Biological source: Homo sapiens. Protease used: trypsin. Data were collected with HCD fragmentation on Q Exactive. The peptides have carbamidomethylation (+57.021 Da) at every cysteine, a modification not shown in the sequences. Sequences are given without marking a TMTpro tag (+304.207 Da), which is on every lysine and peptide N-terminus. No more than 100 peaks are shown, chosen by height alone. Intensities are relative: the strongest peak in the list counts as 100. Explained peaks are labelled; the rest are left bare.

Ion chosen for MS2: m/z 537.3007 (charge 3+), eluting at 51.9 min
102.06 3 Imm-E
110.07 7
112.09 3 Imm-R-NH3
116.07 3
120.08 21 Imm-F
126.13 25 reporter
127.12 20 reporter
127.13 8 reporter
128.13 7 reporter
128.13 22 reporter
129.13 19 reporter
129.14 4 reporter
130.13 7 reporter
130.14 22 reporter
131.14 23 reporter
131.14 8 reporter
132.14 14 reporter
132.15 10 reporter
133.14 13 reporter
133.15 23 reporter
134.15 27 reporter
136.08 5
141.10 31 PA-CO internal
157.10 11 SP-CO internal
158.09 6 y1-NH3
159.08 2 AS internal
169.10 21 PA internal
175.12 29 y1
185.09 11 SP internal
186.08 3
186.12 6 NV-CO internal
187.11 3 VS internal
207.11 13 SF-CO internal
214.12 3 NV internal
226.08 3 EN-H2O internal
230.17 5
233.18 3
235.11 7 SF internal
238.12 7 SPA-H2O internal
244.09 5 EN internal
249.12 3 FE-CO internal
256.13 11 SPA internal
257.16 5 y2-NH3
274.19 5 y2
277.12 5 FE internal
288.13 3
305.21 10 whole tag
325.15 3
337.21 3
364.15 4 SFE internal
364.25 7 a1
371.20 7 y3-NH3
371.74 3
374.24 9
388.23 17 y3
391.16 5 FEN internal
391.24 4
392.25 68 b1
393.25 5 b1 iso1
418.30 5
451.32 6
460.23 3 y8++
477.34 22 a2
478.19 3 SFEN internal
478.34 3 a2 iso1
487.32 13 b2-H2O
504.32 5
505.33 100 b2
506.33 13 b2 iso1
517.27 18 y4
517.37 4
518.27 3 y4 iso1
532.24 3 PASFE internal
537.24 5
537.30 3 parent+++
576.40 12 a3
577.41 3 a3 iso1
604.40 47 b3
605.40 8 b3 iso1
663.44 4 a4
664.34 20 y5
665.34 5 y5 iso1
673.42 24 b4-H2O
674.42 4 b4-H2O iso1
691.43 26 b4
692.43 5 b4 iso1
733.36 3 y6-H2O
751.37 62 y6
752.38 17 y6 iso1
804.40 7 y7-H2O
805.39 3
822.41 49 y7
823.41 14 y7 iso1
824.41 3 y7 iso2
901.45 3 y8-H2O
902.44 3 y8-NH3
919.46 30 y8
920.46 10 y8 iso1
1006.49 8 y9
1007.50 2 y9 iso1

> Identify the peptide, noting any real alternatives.
SLVSPASFENVR (99%)

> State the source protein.
Ras-related C3 botulinum toxin substrate 1 (RAC1, P63000), residues 83 to 94 (not unique: other genes encoding it, 1).

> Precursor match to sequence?
The m/z calculates to 537.3005, so the error is +0.4 ppm.

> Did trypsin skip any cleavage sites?
None were missed.